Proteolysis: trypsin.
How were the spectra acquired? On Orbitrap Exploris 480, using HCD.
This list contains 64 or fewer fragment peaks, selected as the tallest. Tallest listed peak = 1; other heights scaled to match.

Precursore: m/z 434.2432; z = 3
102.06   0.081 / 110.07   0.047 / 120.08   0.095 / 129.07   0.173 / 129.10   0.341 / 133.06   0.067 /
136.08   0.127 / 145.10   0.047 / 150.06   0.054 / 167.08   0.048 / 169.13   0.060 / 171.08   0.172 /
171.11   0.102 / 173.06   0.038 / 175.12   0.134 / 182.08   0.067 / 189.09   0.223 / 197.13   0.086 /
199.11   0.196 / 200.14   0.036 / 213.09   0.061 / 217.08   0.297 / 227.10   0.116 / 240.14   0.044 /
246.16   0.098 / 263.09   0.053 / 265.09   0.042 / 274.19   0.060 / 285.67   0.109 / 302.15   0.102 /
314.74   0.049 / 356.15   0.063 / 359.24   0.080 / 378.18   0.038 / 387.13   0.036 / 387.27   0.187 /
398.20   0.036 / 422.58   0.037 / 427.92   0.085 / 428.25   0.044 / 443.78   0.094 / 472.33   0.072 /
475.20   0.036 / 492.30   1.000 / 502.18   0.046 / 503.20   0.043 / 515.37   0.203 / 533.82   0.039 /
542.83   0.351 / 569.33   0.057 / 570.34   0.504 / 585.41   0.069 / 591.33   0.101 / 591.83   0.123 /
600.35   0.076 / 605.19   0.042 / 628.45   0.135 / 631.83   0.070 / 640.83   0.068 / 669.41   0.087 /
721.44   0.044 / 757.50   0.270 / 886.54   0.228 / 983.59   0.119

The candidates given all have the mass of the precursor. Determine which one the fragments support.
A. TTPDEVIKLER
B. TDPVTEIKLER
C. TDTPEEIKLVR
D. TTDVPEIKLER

(C)
The b and y ion matches total 5 for A, 4 for B, 12 for C and 4 for D.

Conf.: 0.99
Explained peaks: 175.12 is y1+ +R, 274.19 is y2+ +V, 387.27 is y3+ +L, 515.37 is y4+ +K, 628.45 is y5+ +I, 757.50 is y6+ +E, 886.54 is y7+ +E, 443.78 is y7++, 983.59 is y8+ +P, 492.30 is y8++, 542.83 is y9++ +T, 217.08 is b2+ +TD, 533.82 is y9-H2O++, 591.33 is y10-H2O++, 189.09 is a2+, 428.25 is prec-H2O+++, 171.11 is internal TP-CO, 199.11 is internal TP, 227.10 is internal PE, 356.15 is internal PEE, 102.06 is immonium E, 591.83 is y10-H2O++ isotope